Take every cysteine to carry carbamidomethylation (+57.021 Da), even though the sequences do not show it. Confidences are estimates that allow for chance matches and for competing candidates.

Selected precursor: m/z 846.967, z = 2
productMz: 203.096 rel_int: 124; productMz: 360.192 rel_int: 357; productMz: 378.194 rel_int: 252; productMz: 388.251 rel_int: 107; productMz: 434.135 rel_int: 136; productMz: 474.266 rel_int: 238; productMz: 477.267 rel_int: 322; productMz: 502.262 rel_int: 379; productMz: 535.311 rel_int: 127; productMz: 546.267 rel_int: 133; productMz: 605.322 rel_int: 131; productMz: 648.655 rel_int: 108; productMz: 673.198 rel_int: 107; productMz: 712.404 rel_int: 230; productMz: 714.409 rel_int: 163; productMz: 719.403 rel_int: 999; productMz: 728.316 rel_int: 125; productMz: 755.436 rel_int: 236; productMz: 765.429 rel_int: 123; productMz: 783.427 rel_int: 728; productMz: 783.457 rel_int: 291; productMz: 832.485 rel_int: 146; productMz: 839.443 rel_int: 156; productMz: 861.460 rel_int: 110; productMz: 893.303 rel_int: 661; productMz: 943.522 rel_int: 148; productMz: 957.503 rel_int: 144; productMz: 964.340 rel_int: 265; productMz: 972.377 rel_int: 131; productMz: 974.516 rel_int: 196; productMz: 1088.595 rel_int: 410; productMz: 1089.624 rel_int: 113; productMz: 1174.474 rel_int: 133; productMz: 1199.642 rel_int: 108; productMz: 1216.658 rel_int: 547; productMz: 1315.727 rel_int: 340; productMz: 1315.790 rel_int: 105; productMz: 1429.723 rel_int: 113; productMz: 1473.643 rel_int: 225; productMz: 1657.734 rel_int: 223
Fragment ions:
- y3, 388.251
- y4, 535.311
- y6, 719.403
- y7, 832.485
- y9, 1088.595
- y10, 1216.658
- y11, 1315.727
- y13++, 765.429
- b3, 378.194
- b4, 477.267
- b5, 605.322
- b8, 974.516
- y8-NH3, 943.522
- y10-NH3, 1199.642
- b3-H2O, 360.192
- b8-NH3, 957.503
ID: YTIVQQQIPSFLQK
Estimated confidence: 99%
Other contenders: n/a
Elemental formula: C79H125N19O22 | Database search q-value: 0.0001 | Measured neutral mass: 1691.919 Da

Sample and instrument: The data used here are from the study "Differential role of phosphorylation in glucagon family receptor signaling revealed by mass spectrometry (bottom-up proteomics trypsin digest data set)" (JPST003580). Organism of origin: Homo sapiens. Sample conditions: strain: FreeStyle 293-F; material: cells; treatment: GIP (1-42); dose: 1 µM; time: 10 min. Proteins were digested with trypsin.